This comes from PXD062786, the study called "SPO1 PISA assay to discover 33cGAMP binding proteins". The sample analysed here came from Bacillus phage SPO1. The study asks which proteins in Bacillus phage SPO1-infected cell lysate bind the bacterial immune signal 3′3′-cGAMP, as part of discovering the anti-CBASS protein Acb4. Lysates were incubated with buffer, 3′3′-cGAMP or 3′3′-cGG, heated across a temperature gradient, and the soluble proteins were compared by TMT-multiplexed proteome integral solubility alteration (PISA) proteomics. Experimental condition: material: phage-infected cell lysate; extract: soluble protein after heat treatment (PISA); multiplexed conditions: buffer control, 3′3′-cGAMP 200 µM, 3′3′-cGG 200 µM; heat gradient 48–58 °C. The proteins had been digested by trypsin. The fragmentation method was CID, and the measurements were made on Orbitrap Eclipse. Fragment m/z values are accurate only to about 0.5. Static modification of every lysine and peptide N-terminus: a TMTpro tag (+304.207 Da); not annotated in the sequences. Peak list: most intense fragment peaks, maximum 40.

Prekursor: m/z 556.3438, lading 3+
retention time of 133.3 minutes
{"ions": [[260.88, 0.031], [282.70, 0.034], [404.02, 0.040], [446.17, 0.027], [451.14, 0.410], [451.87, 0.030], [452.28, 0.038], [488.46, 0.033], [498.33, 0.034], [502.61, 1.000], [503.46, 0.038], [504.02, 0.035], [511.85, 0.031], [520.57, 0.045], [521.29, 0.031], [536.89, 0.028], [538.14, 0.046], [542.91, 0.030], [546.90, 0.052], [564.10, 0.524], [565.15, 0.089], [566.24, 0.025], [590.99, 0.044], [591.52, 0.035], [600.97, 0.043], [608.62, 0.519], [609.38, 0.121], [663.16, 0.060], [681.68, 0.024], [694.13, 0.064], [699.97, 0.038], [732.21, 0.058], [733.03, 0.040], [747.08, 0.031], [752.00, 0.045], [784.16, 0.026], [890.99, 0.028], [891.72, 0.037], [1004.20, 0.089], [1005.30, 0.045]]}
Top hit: VVSGEDLVIK
Probability: 99%
Molecular formula: C63[13C]14H133N13[15N]4O22 | Explained intensity: 69% | Bonds covered: 4 of 9 | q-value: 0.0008 | Observed mass: 1666.010 Da | Residues the ladder does not order: V2-L7
Interpreted peaks: {"404.02": "b(1)", "451.14": "y(1)", "502.61": "b(7)^2+", "564.10": "y(2)", "565.15": "y(2) iso1", "608.62": "b(9)^2+", "663.16": "y(3)", "1004.20": "b(7)", "1005.30": "b(7) iso1"}